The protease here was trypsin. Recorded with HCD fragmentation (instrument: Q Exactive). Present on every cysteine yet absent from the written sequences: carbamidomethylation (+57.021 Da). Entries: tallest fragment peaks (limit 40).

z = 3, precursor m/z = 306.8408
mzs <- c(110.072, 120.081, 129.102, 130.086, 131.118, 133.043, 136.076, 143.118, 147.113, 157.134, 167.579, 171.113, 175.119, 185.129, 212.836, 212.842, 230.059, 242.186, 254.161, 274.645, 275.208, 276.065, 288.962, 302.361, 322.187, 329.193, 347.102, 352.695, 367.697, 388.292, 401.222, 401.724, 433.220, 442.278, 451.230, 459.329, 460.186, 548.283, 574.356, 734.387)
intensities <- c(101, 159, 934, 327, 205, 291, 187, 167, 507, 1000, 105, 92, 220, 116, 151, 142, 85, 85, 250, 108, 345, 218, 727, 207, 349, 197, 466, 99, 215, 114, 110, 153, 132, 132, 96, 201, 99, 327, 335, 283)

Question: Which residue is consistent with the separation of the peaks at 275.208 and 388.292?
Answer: For a gap of 113.084, the match is leucine or isoleucine (L/I), with residue mass 113.084.

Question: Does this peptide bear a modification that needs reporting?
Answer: None.

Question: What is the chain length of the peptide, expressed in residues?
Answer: It contains 8 residues.

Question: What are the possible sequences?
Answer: ALCDAIKK (near certain, 99%)

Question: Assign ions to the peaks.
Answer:
m/z 129.10: y1-18
m/z 130.09: y1-17
m/z 133.04: imm(C(cam))
m/z 147.11: y1
m/z 157.13: a2
m/z 185.13: b2
m/z 275.21: y2
m/z 347.10: int. CDA
m/z 367.70: y6^2+
m/z 388.29: y3
m/z 459.33: y4
m/z 460.19: b4
m/z 574.36: y5
m/z 734.39: y6

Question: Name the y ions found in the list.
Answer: y1, y2, y3, y4, y5 and y6.

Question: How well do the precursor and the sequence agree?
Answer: The theoretical m/z is 306.8408, which gives an error of +0.1 ppm.

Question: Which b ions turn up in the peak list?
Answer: b2 and b4.

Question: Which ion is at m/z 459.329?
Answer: That's y4 at m/z 459.329, in other words the last 4 residues (AIKK), charge 1+.